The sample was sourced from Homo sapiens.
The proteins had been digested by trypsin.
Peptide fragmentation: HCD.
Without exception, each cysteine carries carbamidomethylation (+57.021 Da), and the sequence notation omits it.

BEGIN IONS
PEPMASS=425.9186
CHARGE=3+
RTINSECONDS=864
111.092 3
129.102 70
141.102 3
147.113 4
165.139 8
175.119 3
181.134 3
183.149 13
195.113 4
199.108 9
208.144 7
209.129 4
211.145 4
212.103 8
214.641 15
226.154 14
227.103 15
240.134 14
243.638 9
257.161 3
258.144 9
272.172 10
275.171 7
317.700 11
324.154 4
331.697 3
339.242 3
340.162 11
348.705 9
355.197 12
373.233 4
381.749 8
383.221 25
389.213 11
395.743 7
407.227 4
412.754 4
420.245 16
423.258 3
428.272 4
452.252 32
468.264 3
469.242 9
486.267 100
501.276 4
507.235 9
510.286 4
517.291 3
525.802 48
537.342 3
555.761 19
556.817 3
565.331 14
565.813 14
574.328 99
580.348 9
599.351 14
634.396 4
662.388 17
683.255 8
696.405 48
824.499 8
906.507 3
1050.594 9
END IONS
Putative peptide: KPPEKPLPNQK
How sure: confident
PTMs: none | Formula: C58H98N16O16 | Protein match: Protein FAM90A1 (FAM90A1, Q86YD7) | Location: 124-134 | Observed mass: 1274.734 Da
Explained peaks:
129.102: y_1-H2O
147.113: y_1
183.149: int(PL-CO)
195.113: y_3^2
199.108: int(PE-CO)
208.144: b_2-H2O
209.129: b_2-NH3
211.145: int(PL)
212.103: int(PN)
226.154: b_2
227.103: int(PE)
243.638: y_4^2
257.161: y_2-H2O
258.144: y_2-NH3
275.171: y_2
324.154: int(PPE)
339.242: int(KPL)
340.162: int(PNQ)
348.705: y_6^2
355.197: int(PEK)
383.221: y_10^3
389.213: y_3
395.743: b_7^2
412.754: y_7^2
420.245: parent-NH3^3
452.252: b_4
468.264: y_8-H2O^2
469.242: y_4-NH3
486.267: y_4
517.291: y_9-NH3^2
525.802: y_9^2
556.817: b_10-NH3^2
565.331: b_10^2
565.813: y_10-NH3^2
574.328: y_10^2
580.348: b_5
599.351: y_5
662.388: int(PPEKPL)
696.405: y_6
824.499: y_7
1050.594: y_9